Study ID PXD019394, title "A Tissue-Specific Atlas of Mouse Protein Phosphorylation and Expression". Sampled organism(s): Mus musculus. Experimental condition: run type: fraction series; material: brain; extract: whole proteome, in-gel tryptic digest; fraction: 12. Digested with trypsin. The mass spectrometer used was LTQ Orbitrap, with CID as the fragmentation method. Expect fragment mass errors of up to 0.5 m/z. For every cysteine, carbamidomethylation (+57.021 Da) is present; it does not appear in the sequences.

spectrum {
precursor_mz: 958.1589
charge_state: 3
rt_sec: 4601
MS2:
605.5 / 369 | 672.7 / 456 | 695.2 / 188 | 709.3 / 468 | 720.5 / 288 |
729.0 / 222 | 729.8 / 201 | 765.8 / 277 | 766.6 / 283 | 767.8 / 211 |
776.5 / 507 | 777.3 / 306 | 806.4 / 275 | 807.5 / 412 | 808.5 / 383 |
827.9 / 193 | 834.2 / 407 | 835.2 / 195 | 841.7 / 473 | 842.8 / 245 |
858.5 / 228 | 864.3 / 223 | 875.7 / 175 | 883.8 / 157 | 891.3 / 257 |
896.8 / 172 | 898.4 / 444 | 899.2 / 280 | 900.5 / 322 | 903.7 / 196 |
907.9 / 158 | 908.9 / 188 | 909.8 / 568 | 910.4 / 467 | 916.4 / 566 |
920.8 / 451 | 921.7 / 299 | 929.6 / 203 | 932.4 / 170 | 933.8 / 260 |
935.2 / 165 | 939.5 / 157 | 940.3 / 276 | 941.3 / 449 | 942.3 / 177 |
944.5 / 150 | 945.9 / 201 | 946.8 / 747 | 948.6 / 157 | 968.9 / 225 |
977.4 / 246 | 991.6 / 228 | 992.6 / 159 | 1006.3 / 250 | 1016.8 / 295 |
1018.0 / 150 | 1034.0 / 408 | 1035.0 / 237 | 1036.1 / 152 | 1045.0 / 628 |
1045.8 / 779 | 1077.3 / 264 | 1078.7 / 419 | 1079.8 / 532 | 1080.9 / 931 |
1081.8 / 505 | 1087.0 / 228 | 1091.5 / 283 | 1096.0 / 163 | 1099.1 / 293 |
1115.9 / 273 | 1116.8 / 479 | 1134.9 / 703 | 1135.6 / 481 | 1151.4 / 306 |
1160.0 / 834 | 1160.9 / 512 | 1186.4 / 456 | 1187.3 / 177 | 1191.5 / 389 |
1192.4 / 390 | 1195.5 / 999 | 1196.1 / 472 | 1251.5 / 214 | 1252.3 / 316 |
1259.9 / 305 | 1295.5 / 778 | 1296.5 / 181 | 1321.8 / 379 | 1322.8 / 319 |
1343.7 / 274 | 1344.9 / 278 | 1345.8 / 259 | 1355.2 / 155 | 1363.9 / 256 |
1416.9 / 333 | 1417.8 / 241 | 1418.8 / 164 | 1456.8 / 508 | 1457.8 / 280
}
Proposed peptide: IADALASAAGHLDDLPGALSALSDLHAHK plus a sodium ion in place of a proton (+21.982 Da), site not determined 0.90
Source protein: Alpha-globin (Hbat1, A8DUV1) | Location: 63-91 | Neutral mass: 2871.455 Da
Annotated peaks: 605.5: y5; 720.5: y6; 807.5: y7; 920.8: y8; 991.6: y9; 1078.7: y10; 1416.9: y14; 709.3: y14^2; 765.8: y15^2; 834.2: y16^2; 1016.8: y19^2; 1080.9: y21^2; 1160.0: y23^2; 1195.5: y24^2; 1344.9: y27^2; 1343.7: b14; 672.7: b14^2; 1456.8: b15; 729.0: b15^2; 806.4: b17^2; 898.4: b19^2; 977.4: b21^2; 1034.0: b22^2; 1077.3: b23^2; 1134.9: b24^2; 1191.5: b25^2; 1259.9: b26^2; 1295.5: b27^2; 1363.9: b28^2; 766.6: b9-18; 841.7: b10 or b18^2; 921.7: y8 isotope; 992.6: y9 isotope; 1417.8: y14 isotope; 1457.8: b15 isotope